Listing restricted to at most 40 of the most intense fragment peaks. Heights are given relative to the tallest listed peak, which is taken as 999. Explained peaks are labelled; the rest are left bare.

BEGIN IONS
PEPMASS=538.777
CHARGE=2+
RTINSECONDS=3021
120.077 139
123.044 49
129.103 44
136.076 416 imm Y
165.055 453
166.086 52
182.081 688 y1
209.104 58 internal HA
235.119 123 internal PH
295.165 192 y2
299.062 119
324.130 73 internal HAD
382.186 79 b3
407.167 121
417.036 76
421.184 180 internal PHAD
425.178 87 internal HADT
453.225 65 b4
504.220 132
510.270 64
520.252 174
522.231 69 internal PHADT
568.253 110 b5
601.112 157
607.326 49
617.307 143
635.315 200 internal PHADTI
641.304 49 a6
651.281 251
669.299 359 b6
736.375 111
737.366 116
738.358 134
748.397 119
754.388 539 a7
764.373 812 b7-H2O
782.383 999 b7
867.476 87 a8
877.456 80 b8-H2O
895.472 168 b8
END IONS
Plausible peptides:
1. FPHADTIIY, near certain
PTMs: none; Chemical formula: C52H73N11O14; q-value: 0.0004; Protein match: Transmembrane protein 135 (TMEM135, Q86UB9); Observed mass: 1075.539 Da; Residues whose order the peaks leave open: F1-H3

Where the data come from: Organism of origin: Homo sapiens. Sample details: strain: C1R.B*35:01; material: B-lymphoblastoid cells; genotype: transfected with HLA-B*35:01; treatment: uninfected; extract: HLA class I peptides immunopurified with W6/32 antibody; fraction: pool 2. The workflow contained no protease digestion step. Recorded on Q Exactive.